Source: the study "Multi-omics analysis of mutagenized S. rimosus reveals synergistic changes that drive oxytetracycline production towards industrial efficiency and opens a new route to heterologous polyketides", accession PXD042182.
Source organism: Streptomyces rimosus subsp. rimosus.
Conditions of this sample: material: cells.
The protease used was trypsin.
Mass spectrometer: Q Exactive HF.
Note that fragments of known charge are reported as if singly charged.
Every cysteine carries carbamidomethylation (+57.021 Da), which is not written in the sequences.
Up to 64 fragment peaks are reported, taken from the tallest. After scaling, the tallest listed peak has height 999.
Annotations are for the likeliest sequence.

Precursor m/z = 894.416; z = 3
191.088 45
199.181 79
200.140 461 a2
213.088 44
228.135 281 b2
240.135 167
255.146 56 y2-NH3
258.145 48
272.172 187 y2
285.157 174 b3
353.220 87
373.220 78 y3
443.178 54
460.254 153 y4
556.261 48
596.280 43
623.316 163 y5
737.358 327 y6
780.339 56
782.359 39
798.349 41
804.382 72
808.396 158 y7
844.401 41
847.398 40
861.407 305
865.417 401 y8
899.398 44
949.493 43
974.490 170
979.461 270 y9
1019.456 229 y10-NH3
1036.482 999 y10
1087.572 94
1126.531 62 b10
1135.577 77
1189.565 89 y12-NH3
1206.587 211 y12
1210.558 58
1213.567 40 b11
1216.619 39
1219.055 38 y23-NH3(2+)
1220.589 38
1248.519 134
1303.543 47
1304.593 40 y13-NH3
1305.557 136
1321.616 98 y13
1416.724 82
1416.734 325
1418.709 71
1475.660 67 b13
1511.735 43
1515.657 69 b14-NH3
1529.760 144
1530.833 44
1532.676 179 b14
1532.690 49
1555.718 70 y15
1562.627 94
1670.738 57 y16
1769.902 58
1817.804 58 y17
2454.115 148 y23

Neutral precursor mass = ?
The neutral mass is 2680.226 Da, from (m/z − 1.00728) × 3.

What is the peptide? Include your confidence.
NLGLNNTHFDSFDGIGNGANYSTPR
Reliability: very strong, 99%
Runners-up: none in contention

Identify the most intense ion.
That peak, m/z 1036.482, is y10: the last 10 residues (GNGANYSTPR), charge 1+.

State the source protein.
D-alanyl-D-alanine carboxypeptidase (SRIMR7_00835, A0ABY3YSP0), residues 190 to 214.

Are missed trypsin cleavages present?
No missed cleavages.

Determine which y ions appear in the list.
y2, y3, y4, y5, y6, y7, y8, y9, y10, y12, y13, y15, y16, y17 and y23.